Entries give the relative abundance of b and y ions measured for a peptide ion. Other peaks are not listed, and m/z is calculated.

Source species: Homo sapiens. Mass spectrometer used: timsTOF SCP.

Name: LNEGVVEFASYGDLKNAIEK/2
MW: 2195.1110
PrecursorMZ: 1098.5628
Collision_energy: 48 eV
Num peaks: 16
276.16 602 y2
357.18 999 b3
389.24 691 y3
414.20 646 b4
460.28 441 y4
513.27 808 b5
574.32 691 y5
702.41 309 y6
741.38 470 b7
815.50 823 y7
888.45 338 b8
987.55 132 y9
1046.52 441 b10
1150.61 147 y10
1308.68 338 y12
1381.63 485 b13

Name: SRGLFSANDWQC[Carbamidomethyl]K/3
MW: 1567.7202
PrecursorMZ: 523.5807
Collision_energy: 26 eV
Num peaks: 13
281.16 853 b5++
307.14 415 y2
360.20 438 b7++
414.25 154 b4
417.22 430 b8++
425.68 999 y6++
561.31 692 b5
621.28 522 y4
648.35 384 b6
719.38 300 b7
736.31 522 y5
833.43 446 b8
850.35 430 y6

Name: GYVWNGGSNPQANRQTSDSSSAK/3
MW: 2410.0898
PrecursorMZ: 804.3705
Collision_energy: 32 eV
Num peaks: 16
221.09 381 b2
320.16 798 b3
479.25 481 y5
506.24 302 b4
620.28 244 b5
626.30 402 y12++
677.30 474 b6
681.30 208 y7
738.86 676 y14++
795.88 568 y15++
867.90 539 y17++
896.41 381 y18++
935.40 338 b9
953.44 999 y19++
1046.48 338 y20++
1096.01 302 y21++

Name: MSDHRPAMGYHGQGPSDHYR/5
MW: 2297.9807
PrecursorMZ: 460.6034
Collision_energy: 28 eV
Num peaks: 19
219.08 624 b2
238.12 931 y3++
338.18 999 y2
398.18 840 b7++
416.19 443 y7++
463.70 522 b8++
471.17 863 b4
475.24 965 y3
480.22 999 y8++
577.26 477 y10++
590.27 715 y4
642.27 204 b11++
677.30 443 y5
687.30 693 y12++
774.35 397 y6
831.37 851 y7
959.43 227 y8
983.45 511 y17++
1016.45 329 y9